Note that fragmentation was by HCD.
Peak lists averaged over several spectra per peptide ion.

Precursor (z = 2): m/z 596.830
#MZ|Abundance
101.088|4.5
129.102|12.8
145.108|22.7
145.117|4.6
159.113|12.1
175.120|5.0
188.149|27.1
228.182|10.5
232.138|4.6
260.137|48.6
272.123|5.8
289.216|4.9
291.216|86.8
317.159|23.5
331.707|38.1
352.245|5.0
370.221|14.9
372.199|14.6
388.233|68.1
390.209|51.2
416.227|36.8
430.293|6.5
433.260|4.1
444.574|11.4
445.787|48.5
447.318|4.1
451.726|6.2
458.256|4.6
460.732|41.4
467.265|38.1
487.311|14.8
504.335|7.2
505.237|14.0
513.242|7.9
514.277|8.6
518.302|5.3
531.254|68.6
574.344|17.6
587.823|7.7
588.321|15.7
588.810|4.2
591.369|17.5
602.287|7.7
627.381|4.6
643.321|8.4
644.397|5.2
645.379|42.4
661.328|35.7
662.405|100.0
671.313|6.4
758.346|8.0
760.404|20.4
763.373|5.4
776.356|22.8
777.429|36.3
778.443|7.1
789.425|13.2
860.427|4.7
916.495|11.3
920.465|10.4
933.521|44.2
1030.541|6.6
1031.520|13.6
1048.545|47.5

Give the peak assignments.
291.216 (y(1)), 447.318 (y(2)), 504.335 (y(3)), 591.369 (y(4)), 662.405 (y(5)), 331.707 (y(5)^2+), 777.429 (y(6)), 933.521 (y(8)), 467.265 (y(8)^2+), 260.137 (b(1)), 317.159 (b(2)), 416.227 (b(3)), 531.254 (b(4)), 602.287 (b(5)), 451.726 (b(8)^2+), 430.293 (y(2)-NH3), 487.311 (y(3)-NH3), 574.344 (y(4)-NH3), 644.397 (y(5)-H2O), 645.379 (y(5)-NH3), 760.404 (y(6)-NH3), 916.495 (y(8)-NH3), 458.256 (y(8)-H2O^2+), 513.242 (b(4)-H2O), 671.313 (b(6)-H2O), 232.138 (a(1)), 388.233 (a(3)), 587.823 (p-H2O^2+), 588.321 (p-NH3^2+), 272.123 (GVD internal), 372.199 (ASGR internal), 145.108 (tag ion), 778.443 (y(6) iso1)

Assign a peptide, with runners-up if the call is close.
[iTRAQ4plex]-DGVDASGRK[iTRAQ4plex]
Probability correct: 99%
Also possible: none

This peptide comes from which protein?
Photosystem II 10 kDa polypeptide, chloroplastic (PSBR, P27202), residues 63 to 71.

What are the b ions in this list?
b1, b2, b3, b4, b5 and b8.

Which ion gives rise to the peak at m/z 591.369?
Identity of m/z 591.369: y(4) - the last 4 residues (SGRK), charge 1+.